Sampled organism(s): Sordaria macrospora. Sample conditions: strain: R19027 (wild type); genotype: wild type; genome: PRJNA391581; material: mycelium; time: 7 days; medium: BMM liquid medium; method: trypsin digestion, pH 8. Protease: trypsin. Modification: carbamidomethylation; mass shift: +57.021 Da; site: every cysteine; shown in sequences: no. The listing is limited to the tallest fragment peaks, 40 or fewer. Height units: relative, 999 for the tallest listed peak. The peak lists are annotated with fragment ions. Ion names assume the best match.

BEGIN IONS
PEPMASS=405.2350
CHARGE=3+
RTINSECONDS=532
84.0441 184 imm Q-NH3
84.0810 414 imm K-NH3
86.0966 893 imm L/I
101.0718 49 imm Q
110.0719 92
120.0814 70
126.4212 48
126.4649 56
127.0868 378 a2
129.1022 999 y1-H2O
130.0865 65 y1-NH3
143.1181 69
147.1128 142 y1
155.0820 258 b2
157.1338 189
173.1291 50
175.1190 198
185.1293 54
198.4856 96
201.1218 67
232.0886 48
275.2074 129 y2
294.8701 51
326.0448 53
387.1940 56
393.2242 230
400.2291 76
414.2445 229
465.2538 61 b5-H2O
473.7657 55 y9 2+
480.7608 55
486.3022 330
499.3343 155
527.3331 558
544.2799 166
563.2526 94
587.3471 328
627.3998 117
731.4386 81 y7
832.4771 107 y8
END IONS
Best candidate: GPLNTGTQGIKK, 0.99
PTMs: none | Calculated monoisotopic mass: 1212.6826 Da | Precursor mass error: +0.4 ppm | Bonds covered: 6 of 11 | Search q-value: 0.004 | Protein: Translation machinery associated TMA7 (SMACR_08581, A0A8S8ZVX1) | Position in protein: 53-64 | Measured neutral mass: 1212.683 Da